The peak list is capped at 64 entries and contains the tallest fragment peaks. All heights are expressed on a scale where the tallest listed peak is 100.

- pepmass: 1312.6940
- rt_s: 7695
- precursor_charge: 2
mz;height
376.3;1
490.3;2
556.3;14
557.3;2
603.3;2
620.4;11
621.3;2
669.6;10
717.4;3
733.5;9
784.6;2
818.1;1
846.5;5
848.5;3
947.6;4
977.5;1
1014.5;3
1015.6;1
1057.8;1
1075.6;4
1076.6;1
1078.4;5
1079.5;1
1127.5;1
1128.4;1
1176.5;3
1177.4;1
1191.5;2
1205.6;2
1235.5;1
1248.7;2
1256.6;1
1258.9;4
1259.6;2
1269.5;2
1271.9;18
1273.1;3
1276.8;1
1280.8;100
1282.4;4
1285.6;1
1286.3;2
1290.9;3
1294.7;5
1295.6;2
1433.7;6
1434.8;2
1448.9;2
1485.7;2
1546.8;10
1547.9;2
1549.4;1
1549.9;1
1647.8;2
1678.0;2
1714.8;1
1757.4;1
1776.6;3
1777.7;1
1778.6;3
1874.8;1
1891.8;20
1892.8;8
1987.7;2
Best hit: [+229.1629]-LFLNETQTQEITEDIPM[+15.9949]K[+229.1629]
Estimated confidence: 99%
Modifications: a TMT 6/10/11-plex tag on the N-terminus, oxidation on M17 and a TMT 6/10/11-plex tag on K18
Elemental formula: C110[13C]8H192N24[15N]2O38S
Precursor mass error: -3.3 ppm
Share of listed intensity explained: 33%
Cleavages seen: 11 of 17
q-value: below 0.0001
Protein match: Isoleucine--tRNA ligase, cytoplasmic (Iars1, Q8BU30)
Species: Mus musculus
Neutral mass: 2623.373 Da
Residues whose order the peaks leave open: L1-N4, Q9-E10, P16-K18
What each peak is: b14 at 1891.8 | y3 at 620.4 | b11 at 1546.8 | y4 at 733.5 | b14 isotope at 1892.8 | b10 at 1433.7 | b5 at 846.5 | y7 at 1078.4 | b7 at 1075.6 | b6 at 947.6 | b8 at 1176.5 | b4 at 717.4 | y5 at 848.5 | b11 isotope at 1547.9 | b12 at 1647.8 | y8 at 1191.5 | y3 isotope at 621.3 | b10 isotope at 1434.8 | b7 isotope at 1076.6 | y6 at 977.5 | y7 isotope at 1079.5 | b8 isotope at 1177.4

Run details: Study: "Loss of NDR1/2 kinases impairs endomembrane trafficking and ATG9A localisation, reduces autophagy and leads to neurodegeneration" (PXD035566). The sample was taken from Mus musculus. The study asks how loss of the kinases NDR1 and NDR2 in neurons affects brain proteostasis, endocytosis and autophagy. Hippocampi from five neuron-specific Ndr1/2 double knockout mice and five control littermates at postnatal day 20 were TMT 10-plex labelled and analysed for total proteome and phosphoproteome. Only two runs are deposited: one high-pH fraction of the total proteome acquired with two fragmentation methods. Sample conditions: strain: C57BL/6J background; material: hippocampus; time: postnatal day 20; extract: total proteome (phospho-enrichment flow-through), high-pH reversed-phase fraction; tmt mix: 5 control and 5 Ndr1/2 double knockout hippocampi; fraction: high-pH fraction 4. Digestion: trypsin. Acquisition details: instrument Orbitrap Eclipse, fragmentation CID. Fragment tolerance: 0.5 m/z.